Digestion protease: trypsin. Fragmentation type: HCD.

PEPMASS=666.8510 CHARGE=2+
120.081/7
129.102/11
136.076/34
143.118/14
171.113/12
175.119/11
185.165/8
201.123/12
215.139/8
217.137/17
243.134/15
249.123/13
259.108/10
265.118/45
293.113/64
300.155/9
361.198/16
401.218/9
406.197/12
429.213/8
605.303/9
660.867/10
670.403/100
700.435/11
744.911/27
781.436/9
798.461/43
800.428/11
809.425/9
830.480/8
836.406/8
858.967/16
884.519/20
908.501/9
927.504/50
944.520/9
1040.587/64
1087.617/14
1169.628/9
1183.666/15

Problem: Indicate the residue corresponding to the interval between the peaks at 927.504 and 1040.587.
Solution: Observed 113.083, residue mass 113.084, matched to leucine or isoleucine (L/I).

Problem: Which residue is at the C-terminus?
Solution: The residue is arginine (R).

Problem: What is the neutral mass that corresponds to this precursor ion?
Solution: Taking the proton mass 1.00728 off the m/z and then multiplying by 2 gives 1331.687 Da.

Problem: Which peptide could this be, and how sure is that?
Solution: YELEQPLVWR, almost certain

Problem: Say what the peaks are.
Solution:
- 136.076: imm(Y)
- 175.119: y1
- 215.139: int(EL-CO)
- 243.134: int(EL)
- 265.118: a2
- 293.113: b2
- 361.198: y2
- 406.197: b3
- 670.403: y5
- 781.436: y6-NH3
- 798.461: y6
- 927.504: y7
- 1040.587: y8
- 1169.628: y9

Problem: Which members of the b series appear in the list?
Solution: b2 and b3.

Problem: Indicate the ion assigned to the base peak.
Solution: The peak at m/z 670.403 is the ion y5, which here means the last 5 residues (PLVWR), charge 1+.